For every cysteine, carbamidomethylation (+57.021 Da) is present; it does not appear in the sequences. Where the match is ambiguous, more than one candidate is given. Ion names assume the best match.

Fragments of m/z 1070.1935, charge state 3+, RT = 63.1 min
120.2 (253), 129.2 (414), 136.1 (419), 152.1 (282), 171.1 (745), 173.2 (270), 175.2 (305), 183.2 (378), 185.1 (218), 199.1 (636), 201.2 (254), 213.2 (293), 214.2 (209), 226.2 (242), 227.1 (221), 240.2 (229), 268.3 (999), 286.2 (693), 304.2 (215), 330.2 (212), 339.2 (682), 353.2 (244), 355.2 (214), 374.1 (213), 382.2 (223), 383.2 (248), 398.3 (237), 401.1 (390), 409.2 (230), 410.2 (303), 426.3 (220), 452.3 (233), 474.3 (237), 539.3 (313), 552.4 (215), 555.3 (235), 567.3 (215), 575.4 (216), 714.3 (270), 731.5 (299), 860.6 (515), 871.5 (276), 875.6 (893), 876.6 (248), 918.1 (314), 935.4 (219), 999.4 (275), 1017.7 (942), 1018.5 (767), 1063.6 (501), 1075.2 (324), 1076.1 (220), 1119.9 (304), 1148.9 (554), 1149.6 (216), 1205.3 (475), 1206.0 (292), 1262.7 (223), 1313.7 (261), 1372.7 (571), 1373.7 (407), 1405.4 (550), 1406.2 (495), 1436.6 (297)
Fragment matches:
* 175.2 = y1 +R
* 714.3 = y7
* 731.5 = y13++
* 860.6 = y15++ +EE
* 918.1 = y16++ +D
* 1017.7 = y18++ +AQ
* 1075.2 = y19++ +D
* 1148.9 = y20++ +F
* 1205.3 = y21++ +I
* 1262.7 = y22++ +D
* 1405.4 = y25++ +PST
* 199.1 = b2 +VV
* 286.2 = b3 +S
* 398.3 = y4-H2O
* 268.3 = b3-H2O
* 171.1 = a2
* 555.3 = a6
* 120.2 = immonium F
* 136.1 = immonium Y
Assignment: VVSLPSTDIFDAQDEEYRESVLPSNVAAR via the M+1 peak
Confidence: 35%
Close rivals: VVSLPSTDIFDAQ(deam)DEEYRESVLPSNVAAR, 35%; anything else, 30%

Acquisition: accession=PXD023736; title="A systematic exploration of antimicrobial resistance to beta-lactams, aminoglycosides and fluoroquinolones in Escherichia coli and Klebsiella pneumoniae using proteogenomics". Sample source (organism): Escherichia coli. Sample details: material: cell pellet; medium: Mueller-Hinton II broth; time: overnight culture. Peptides were produced with trypsin as the protease. Fragmentation was carried out by HCD, with Orbitrap Fusion Lumos as the instrument. Fragment masses are of low resolution, good to about 0.5 m/z.